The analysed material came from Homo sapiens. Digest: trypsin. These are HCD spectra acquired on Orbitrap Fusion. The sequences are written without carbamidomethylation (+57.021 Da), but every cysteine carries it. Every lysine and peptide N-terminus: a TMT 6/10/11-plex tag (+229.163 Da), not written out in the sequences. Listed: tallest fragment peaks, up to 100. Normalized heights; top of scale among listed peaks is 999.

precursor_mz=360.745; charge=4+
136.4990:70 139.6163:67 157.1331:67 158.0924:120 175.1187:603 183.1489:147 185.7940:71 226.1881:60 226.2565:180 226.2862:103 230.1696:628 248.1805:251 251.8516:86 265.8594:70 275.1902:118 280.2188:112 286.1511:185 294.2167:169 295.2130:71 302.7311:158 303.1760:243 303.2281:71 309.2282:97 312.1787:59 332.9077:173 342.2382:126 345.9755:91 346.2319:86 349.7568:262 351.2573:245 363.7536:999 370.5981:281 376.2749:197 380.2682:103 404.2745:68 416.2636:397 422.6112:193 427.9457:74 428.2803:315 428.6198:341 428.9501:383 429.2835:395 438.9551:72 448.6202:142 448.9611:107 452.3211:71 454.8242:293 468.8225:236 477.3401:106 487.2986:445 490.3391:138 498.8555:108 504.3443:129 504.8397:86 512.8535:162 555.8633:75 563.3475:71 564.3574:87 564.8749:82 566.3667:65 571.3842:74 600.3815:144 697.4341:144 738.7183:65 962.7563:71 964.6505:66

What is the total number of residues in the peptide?
The peptide is 8 residues long.

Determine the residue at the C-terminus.
R = arginine.

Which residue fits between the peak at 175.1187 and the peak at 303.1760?
Spacing 128.0573 -> glutamine (Q), residue mass 128.0586.

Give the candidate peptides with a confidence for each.
KRPLALQR (confident, 99%)

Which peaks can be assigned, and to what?
158.09 is y1-NH3+ | 175.12 is y1+ | 230.17 is intact tag | 286.15 is y2-NH3+ | 294.22 is b1++ | 303.18 is y2+ | 342.24 is b5+++ | 363.75 is b2-NH3++ | 416.26 is y3+ | 468.82 is b4-NH3++ | 477.34 is b4++ | 487.30 is y4+ | 504.34 is b5-NH3++ | 512.85 is b5++ | 600.38 is y5+ | 697.43 is y6+

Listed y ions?
y1, y2, y3, y4, y5 and y6.

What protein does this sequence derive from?
U3 small nucleolar RNA-interacting protein 2 (RRP9, O43818), residues 355 to 362.